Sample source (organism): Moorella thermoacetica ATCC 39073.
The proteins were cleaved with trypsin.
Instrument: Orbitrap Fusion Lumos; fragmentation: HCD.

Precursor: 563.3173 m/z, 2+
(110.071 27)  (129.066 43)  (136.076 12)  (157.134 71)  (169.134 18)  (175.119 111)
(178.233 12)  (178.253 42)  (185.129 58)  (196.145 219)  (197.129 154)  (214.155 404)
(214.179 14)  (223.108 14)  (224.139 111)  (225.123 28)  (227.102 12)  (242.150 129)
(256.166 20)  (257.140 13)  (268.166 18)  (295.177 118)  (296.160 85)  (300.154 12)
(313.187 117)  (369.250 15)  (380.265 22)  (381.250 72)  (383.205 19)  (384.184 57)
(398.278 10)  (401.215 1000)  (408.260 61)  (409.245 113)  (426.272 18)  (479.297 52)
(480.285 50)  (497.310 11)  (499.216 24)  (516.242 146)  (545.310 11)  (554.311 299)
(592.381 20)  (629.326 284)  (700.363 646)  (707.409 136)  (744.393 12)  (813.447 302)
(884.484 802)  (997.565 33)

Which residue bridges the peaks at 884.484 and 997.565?
The difference is 113.081, which corresponds to leucine or isoleucine (L/I), residue mass 113.084.

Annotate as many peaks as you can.
- 175.119: y1+
- 401.215: y3+
- 516.242: y4+
- 629.326: y5+
- 700.363: y6+
- 813.447: y7+
- 884.484: y8+
- 997.565: y9+
- 242.150: b2+
- 313.187: b3+
- 426.272: b4+
- 497.310: b5+
- 383.205: y3-H2O+
- 384.184: y3-NH3+
- 499.216: y4-NH3+
- 224.139: b2-H2O+
- 225.123: b2-NH3+
- 295.177: b3-H2O+
- 296.160: b3-NH3+
- 408.260: b4-H2O+
- 409.245: b4-NH3+
- 479.297: b5-H2O+
- 480.285: b5-NH3+
- 592.381: b6-H2O+
- 707.409: b7-H2O+
- 214.155: a2+
- 398.278: a4+
- 554.311: precursor-H2O++
- 157.134: IA-CO internal
- 185.129: IA internal
- 227.102: PE internal
- 256.166: ALA internal
- 300.154: AID internal
- 369.250: IALA internal

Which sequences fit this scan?
1) QIALAIDPER, probability 0.99

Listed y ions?
y1, y3, y4, y5, y6, y7, y8 and y9.

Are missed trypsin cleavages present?
No.

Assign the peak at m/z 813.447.
Peak at m/z 813.447, assigned y7+: the last 7 residues (LAIDPER), charge 1+.

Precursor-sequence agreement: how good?
From the calculated m/z, 563.3168, an error of +1.0 ppm follows.